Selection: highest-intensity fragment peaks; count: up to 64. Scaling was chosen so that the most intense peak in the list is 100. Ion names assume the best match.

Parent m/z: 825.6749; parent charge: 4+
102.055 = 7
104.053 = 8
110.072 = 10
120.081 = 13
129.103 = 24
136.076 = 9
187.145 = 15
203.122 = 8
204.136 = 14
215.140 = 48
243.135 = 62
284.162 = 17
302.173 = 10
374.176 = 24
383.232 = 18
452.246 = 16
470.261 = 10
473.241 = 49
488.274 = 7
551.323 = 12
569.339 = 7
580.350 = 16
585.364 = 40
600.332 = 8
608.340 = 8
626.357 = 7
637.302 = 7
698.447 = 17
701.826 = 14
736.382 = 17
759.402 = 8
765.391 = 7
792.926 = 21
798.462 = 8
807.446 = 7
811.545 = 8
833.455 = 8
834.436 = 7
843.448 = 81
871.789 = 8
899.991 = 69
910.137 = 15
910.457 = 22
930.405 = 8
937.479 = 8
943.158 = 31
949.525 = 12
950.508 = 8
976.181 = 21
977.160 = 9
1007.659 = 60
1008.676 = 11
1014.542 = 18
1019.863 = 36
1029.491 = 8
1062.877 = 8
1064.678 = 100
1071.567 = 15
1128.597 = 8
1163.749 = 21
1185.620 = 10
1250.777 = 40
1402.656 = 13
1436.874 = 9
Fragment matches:
843.448 → y(16)(2+)
899.991 → y(17)(2+)
243.135 → b(2)
473.241 → b(4)
215.140 → a(2)
1019.863 → y(28)(3+)
943.158 → b(25)(3+)
129.103 → y(1)-H2O
374.176 → b(3)
792.926 → y(15)(2+)
976.181 → y(27)(3+)
736.382 → y(14)(2+)
1071.567 → y(20)(2+)
910.137 → y(25)(3+)
204.136 → y(2)
701.826 → b(12)(2+)
1402.656 → b(12)
949.525 → y(18)(2+)
1185.620 → y(22)(2+)
1062.877 → y(29)(3+)
833.455 → y(23)(3+)
600.332 → y(17)(3+)
871.789 → y(24)(3+)
759.402 → y(8)
104.053 → imm(M)
102.055 → imm(E)
637.302 → b(11)(2+)
834.436 → y(16)-H2O(2+)
Peptide: LEMVVDDKDIDEVITIIRENAETGKPGDGK
Match probability: 99%
Also possible: none
Chemical formula: C140H235N37O52S
Mass error: +3.1 ppm
Backbone bonds with an ion: 18 of 29
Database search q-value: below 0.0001
Taxon: Methanococcus maripaludis
Stretches of unproven order: D9-I10, I17-E22, T23-K25, P26-D28, G29-K30
Probably co-isolated: TLSVSVGPVIIPDILK, 2+, precursor 826.01. Ions: b(3) 302.173, b(5) 488.274, y(5) 585.364, y(6) 698.447, y(9) 1007.659, y(10) 1064.678, y(11) 1163.749, y(12) 1250.777, y(14) 1436.874

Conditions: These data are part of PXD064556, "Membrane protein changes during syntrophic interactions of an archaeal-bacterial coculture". The study covers Nitratidesulfovibrio vulgaris str. Hildenborough and Methanococcus maripaludis S2. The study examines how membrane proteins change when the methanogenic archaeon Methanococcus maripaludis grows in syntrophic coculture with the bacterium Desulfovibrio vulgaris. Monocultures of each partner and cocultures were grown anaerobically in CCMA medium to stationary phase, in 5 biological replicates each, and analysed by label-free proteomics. Sample details: material: whole cells; medium: CCMA medium, anaerobic, 37 °C; time: stationary phase. The protein sample was treated with trypsin for digestion. The mass spectrometer used was Orbitrap Exploris 480, with HCD as the fragmentation method.